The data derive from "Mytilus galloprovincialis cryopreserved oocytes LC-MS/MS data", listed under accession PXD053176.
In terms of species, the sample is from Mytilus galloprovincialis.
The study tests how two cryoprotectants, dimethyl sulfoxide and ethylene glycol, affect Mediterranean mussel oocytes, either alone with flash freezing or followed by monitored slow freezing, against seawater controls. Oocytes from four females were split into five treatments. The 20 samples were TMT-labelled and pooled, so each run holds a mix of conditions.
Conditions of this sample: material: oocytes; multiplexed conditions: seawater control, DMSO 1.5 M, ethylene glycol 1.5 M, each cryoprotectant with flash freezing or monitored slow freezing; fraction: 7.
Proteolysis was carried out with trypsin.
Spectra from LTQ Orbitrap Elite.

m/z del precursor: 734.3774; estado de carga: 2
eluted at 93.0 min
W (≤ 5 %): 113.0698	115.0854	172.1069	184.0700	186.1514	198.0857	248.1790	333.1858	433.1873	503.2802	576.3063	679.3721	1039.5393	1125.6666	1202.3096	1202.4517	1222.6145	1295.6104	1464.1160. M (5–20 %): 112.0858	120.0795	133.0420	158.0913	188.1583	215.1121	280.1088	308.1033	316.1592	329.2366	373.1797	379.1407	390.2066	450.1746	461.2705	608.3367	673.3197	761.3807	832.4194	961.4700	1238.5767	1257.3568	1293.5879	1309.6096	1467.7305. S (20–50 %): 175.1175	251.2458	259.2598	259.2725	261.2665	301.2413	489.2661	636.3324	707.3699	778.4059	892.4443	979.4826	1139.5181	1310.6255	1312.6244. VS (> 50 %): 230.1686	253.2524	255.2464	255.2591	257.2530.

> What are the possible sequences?
[TMT6plex]-VC[Carbamidomethyl]FAANSVGTGR (99%)

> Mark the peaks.
Imm-R-NH3 = 112.09; Imm-F = 120.08; Imm-C(cam) = 133.04; y1-NH3 = 158.09; y1 = 175.12; y2-NH3 = 215.11; tag ion = 230.17; a1 = 301.24; y3-NH3 = 316.16; b1 = 329.24; y3 = 333.19; y4-NH3 = 373.18; int(C[Carbamidomethyl]FA) = 379.14; y4 = 390.21; int(C[Carbamidomethyl]FAA) = 450.17; a2 = 461.27; b2 = 489.27; y6 = 576.31; a3 = 608.34; b3 = 636.33; y7-NH3 = 673.32; a4 = 679.37; b4 = 707.37; y8 = 761.38; b5 = 778.41; y9 = 832.42; b6 = 892.44; b7-H2O = 961.47; b7 = 979.48; y11 = 1139.52

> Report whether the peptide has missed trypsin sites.
No missed cleavages.

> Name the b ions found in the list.
b1, b2, b3, b4, b5, b6 and b7.

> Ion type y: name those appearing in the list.
y1, y3, y4, y6, y8, y9 and y11.

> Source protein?
Hemicentin (MGAL_10B047027, A0A8B6FU41), residues 2027 to 2038.